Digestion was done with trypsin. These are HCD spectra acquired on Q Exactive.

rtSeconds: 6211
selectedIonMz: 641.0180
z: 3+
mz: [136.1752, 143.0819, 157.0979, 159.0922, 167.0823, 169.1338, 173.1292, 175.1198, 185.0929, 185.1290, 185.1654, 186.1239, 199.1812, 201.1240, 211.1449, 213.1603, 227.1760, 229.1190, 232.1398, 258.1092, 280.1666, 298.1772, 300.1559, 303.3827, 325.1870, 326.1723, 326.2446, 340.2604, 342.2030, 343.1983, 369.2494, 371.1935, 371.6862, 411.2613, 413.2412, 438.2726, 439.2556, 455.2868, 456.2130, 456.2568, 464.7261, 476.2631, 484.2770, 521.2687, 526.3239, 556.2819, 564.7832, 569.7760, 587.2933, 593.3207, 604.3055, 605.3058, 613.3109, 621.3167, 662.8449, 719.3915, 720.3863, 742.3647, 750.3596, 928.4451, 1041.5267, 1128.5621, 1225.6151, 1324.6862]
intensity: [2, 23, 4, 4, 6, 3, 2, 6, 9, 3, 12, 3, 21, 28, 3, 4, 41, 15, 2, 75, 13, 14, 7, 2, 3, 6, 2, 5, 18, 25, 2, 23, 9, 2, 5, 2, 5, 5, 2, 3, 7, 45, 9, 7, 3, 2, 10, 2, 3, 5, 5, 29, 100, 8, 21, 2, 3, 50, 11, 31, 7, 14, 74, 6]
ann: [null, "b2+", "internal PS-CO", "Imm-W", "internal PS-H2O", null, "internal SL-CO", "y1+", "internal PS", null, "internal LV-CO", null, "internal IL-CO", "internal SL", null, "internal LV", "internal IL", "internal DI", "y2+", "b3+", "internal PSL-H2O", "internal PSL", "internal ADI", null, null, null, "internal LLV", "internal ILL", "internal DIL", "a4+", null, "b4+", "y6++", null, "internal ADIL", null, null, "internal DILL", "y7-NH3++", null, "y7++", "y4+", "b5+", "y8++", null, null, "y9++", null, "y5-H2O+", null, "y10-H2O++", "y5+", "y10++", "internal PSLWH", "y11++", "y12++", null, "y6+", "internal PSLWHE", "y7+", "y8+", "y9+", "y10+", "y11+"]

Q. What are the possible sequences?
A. AADILLVPSLWHEPFGR
Estimated confidence: secure, 99%

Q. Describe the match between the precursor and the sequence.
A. Theory gives m/z 641.0159; the error is then +3.3 ppm.

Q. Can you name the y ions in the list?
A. y1, y2, y4, y5, y6, y7, y8, y9, y10, y11 and y12.

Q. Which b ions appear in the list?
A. b2, b3, b4 and b5.